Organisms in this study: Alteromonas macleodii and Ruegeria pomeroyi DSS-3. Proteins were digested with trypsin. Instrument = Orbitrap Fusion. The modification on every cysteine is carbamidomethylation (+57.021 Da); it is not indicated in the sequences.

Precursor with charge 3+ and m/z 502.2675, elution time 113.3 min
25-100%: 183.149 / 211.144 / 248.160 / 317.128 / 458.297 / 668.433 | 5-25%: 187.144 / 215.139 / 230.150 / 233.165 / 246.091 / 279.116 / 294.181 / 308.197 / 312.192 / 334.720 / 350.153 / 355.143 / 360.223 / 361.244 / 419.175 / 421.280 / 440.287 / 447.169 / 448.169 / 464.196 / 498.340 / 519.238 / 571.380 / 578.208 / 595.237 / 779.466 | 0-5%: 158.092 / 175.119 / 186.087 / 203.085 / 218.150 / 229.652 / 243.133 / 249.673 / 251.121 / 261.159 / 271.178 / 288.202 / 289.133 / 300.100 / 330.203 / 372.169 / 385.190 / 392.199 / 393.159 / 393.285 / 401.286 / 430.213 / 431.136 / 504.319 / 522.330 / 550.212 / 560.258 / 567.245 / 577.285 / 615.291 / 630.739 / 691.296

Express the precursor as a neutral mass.
1503.781 Da, from (m/z − 1.00728) × 3.

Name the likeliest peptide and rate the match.
MNAMFLEPLPITK (0.99)

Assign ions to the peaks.
458.30 (y4); 317.13 (b3); 183.15 (int(PL-CO)); 248.16 (y2); 668.43 (y6); 211.14 (int(PL)); 312.19 (int(PIT)); 246.09 (b2); 464.20 (int(NAMF)); 448.17 (b4); 595.24 (b5); 230.15 (y2-H2O); 334.72 (y6++); 779.47 (y7-H2O); 308.20 (int(PLP)); 215.14 (int(IT)); 571.38 (y5); 294.18 (int(PIT-H2O)); 187.14 (int(IT-CO)); 440.29 (y4-H2O); 361.24 (y3); 279.12 (int(MF)); 350.15 (int(AMF)); 421.28 (int(PLPI)); 578.21 (b5-NH3); 233.17 (int(FL-CO)); 251.12 (int(MF-CO)); 289.13 (a3); 186.09 (int(NA)); 261.16 (int(FL)); 243.13 (int(LE)); 300.10 (b3-NH3); 203.09 (int(AM)); 229.65 (y4++); 392.20 (int(MFL)); 522.33 (int(PLPIT)); 567.25 (a5); 158.09 (int(NA-CO)); 691.30 (b6-NH3)

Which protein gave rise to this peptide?
D-xylose-binding periplasmic protein (xylF, Q5LV41, Ruegeria pomeroyi), residues 301 to 313.

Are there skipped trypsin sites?
None.